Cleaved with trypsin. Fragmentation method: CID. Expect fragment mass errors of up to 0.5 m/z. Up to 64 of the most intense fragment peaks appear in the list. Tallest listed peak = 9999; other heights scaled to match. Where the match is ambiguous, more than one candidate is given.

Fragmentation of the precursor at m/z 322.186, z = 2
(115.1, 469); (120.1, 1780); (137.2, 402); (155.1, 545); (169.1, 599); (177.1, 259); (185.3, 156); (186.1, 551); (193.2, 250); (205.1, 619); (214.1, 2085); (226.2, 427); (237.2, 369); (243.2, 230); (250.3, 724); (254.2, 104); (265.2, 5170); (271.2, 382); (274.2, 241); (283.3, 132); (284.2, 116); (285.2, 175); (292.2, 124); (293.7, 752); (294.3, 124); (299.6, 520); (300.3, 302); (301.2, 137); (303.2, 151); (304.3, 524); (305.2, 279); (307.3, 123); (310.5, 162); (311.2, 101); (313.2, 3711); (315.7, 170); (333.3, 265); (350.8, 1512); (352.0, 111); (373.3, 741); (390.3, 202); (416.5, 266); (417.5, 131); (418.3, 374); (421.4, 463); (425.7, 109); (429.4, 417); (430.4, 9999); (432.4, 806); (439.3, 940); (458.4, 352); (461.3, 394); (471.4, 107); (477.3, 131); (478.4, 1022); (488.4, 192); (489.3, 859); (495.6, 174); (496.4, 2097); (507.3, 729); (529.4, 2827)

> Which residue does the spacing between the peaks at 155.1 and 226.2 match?
They sit 71.1 apart, and that matches alanine (A) (residue mass 71.0).

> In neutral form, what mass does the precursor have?
In daltons, 642.357, from (m/z − 1.00728) × 2.

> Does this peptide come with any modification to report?
Yes, the peptide has a heavy SILAC label on K7.

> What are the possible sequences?
GGVGFAK[Label:13C(6)15N(2)]
How sure: 99%
Could also be: -

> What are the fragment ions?
430.4 = y4+ | 265.2 = y5++ | 313.2 = precursor-H2O++ | 529.4 = y5+ | 214.1 = b3+ | 120.1 = immonium F | 489.3 = b6+ | 373.3 = y3+ | 186.1 = a3+ | 155.1 = y1+ | 115.1 = b2+ | 226.2 = y2+ | 137.2 = y1-H2O+ | 461.3 = a6+ | 271.2 = b4+ | 418.3 = b5+ | 243.2 = a4+ | 390.3 = a5+